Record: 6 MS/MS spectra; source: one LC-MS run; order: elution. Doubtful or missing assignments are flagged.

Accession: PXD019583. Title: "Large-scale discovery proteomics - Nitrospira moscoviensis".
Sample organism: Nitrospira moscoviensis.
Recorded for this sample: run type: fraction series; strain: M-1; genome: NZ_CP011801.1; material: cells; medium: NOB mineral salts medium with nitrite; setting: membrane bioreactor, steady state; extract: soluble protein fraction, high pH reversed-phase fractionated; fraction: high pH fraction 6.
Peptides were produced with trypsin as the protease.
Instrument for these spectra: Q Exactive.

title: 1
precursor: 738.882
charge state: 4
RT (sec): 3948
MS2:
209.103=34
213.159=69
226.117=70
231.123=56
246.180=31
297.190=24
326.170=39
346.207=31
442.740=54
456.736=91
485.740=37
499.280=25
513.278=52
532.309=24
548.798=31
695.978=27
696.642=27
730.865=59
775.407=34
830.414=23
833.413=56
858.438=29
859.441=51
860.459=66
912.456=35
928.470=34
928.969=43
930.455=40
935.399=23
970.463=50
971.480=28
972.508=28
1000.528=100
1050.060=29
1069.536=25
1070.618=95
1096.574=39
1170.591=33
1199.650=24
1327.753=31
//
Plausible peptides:
1. GPAVAHELHLAPVEFNVTVHGETYHVK as its M+1 isotope - fairly confident
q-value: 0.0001; Residues whose order the peaks leave open: G1-A3, V4-L8, P12-V13, E14-V17, G21-H25, V26-K27
What each peak is: b9^2+ = 456.736, b3 = 226.117, y7 = 833.413, b10^2+ = 513.278, y8 = 970.463, y16^2+ isotope = 928.969, PVE internal = 326.170, b11 = 1096.574, y8^2+ = 485.740, b9 = 912.456, y16^2+ = 928.470, b8 = 775.407, y10 = 1170.591, y2 = 246.180, b11^2+ = 548.798, y9 = 1069.536, y14^2+ = 830.414

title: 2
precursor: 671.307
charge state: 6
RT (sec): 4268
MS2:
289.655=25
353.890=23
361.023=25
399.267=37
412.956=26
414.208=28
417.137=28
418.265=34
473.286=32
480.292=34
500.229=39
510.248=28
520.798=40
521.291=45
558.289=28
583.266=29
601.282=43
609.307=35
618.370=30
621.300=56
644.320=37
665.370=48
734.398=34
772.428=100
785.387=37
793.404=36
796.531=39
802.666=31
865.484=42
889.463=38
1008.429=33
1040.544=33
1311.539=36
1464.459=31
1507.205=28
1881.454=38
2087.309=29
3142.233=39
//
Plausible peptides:
1. DRPMTAFM[Oxidation]ADDHMTVTHDDSARPDHVWSYSLGLTK as its M+3 isotope - doubtful
2. DRPMTAFMADDHM[Oxidation]TVTHDDSARPDHVWSYSLGLTK as its M+3 isotope - doubtful
What each peak is (first sequence): b5 = 601.282, b4 = 500.229, y4 = 418.265, y6 = 618.370, b5-H2O = 583.266

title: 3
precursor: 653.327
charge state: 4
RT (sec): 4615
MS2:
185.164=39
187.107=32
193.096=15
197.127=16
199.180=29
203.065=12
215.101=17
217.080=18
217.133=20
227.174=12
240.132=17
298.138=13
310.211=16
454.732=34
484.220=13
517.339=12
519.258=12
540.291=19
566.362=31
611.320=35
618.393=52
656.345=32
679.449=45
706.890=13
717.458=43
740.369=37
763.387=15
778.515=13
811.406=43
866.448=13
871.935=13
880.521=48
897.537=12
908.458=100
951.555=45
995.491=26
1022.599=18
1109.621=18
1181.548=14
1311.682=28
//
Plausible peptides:
1. EKFNPFGYTDVSDSAAYVTTLRK as its M+1 isotope - fairly confident
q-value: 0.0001; Residues whose order the peaks leave open: E1-N4, P5-F6, G7-V11, S12-D13, T20-K23
What each peak is: y5 = 618.393, y7 = 880.521, y8 = 951.555, y6 = 717.458, y12^2+ = 656.345, y12 = 1311.682, y9 = 1022.599, y10 = 1109.621, b2-H2O = 240.132, b6 = 763.387, b10-H2O = 1181.548, y4 = 517.339, b4 = 519.258

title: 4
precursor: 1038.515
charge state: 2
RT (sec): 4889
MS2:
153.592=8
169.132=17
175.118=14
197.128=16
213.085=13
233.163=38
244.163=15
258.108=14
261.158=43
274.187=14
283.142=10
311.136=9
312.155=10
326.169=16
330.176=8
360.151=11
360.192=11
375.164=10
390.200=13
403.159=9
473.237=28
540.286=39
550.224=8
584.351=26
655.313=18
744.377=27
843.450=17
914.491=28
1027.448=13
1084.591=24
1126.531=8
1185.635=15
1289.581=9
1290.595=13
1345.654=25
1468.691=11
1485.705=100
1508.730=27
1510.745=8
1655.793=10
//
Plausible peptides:
1. FLETVPVYVAWDDHEVR as its M+1 isotope - confident
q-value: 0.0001; Residues whose order the peaks leave open: F1-L2, T4-V5, P6-V7, A10-D12, H14-E15
What each peak is: y12 = 1485.705, b2 = 261.158, y4 = 540.286, a2 = 233.163, b4-H2O = 473.237, y5 = 655.313, VP-CO internal = 169.132, VP internal = 197.128, y2 = 274.187, y1 = 175.118, y10 isotope = 1290.595, b3 = 390.200, y8 = 1027.448, PVY internal = 360.192, y12-NH3 = 1468.691, y10 = 1289.581, y9 = 1126.531

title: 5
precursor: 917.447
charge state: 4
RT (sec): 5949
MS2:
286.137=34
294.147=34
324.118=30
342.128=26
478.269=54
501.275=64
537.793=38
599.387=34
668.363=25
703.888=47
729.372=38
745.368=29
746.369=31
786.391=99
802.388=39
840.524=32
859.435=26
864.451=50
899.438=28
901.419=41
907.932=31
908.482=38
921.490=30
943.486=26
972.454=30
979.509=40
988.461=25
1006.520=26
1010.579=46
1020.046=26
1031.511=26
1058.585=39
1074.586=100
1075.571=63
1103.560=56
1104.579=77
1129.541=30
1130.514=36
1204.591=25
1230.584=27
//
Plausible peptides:
1. GLDPNTTTVMAC[Carbamidomethyl]MSKPVVSIEETEPLSEAVALM[Oxidation]K as its M+2 isotope - tentative
What each peak is: y10 = 1074.586, y4 = 478.269, y8 = 864.451, y10-CH4SO = 1010.579, y10^2+ = 537.793, y2 = 294.147, b3 = 286.137, b9 = 899.438

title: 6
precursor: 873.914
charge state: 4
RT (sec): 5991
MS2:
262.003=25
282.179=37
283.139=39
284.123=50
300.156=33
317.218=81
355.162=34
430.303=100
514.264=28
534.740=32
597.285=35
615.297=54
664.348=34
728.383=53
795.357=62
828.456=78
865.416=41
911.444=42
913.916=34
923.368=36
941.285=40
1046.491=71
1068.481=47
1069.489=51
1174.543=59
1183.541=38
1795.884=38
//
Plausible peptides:
1. HVSEQDVMAALDNAAGGPVPEGAVGAGTGMVSYGFK as its M+3 isotope - tentative
What each peak is: y10 = 1046.491, b7 = 795.357, y12 = 1174.543, b10 isotope = 1069.489, PEG internal = 284.123, b10 = 1068.481, AGGP internal = 283.139, PEGA internal = 355.162, ALD internal = 300.156, b10^2+ = 534.740, y4 = 514.264